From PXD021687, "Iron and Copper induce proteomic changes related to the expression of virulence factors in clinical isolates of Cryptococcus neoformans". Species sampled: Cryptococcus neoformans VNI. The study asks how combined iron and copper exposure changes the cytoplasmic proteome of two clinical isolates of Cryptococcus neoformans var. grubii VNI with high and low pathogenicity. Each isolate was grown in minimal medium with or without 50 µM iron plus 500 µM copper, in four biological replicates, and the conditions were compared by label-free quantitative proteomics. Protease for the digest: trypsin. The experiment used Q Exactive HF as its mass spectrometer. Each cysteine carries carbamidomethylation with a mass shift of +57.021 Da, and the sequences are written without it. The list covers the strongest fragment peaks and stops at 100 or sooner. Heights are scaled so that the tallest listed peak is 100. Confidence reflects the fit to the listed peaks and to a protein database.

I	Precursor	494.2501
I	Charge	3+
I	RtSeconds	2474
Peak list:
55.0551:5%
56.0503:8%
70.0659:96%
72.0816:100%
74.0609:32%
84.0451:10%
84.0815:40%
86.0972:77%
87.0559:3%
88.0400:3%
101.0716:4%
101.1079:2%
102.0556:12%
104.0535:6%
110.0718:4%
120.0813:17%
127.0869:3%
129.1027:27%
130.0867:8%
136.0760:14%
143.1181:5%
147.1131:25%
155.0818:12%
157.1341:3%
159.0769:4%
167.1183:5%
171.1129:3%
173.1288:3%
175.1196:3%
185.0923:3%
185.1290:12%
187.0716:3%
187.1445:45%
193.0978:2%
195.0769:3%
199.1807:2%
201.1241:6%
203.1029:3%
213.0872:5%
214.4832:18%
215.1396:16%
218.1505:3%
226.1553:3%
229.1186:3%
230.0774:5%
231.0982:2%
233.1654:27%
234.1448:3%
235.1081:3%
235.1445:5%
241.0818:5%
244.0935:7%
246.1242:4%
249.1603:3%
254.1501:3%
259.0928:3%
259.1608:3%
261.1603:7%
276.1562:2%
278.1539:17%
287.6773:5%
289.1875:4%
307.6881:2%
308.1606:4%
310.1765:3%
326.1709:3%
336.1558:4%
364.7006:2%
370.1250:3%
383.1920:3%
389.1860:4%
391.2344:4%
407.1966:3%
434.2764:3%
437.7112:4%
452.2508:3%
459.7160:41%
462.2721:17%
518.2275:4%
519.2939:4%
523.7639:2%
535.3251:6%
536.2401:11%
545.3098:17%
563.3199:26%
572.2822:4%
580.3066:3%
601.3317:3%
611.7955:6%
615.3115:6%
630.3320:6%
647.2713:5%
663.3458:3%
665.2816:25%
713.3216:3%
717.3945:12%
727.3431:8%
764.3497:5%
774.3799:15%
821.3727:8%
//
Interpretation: KVYATPGVEEEMK
P(correct): 0.99
Modified residues: none | Bonds covered: 10 of 12 | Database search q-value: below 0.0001 | From protein: Bifunctional purine biosynthesis protein ADE16 (ADE16, J9VJP1) | Location: 194-206 | Organism: Cryptococcus neoformans | Residues the ladder does not order: K1-Y3
Ion assignments: 70.0659 (immonium P); 72.0816 (immonium V); 74.0609 (y1++); 84.0451 (immonium E-H2O); 84.0815 (immonium K-NH3); 101.1079 (a1); 102.0556 (immonium E); 104.0535 (immonium M); 127.0869 (PG-CO internal); 129.1027 (y1-H2O); 130.0867 (y1-NH3); 136.0760 (immonium Y); 147.1131 (y1); 155.0818 (PG internal); 201.1241 (VE-CO internal); 229.1186 (VE internal); 231.0982 (EE-CO internal); 235.1081 (YA internal); 241.0818 (EE-H2O internal); 254.1501 (PGV internal); 259.0928 (EE internal); 278.1539 (y2); 336.1558 (YAT internal); 383.1920 (PGVE internal); 389.1860 (y3-H2O); 391.2344 (b3); 407.1966 (y3); 434.2764 (a4); 459.7160 (y8++); 462.2721 (b4); 518.2275 (y4-H2O); 535.3251 (a5); 536.2401 (y4); 545.3098 (b5-H2O); 563.3199 (b5); 647.2713 (y5-H2O); 665.2816 (y5); 717.3945 (b7); 764.3497 (y6); 821.3727 (y7)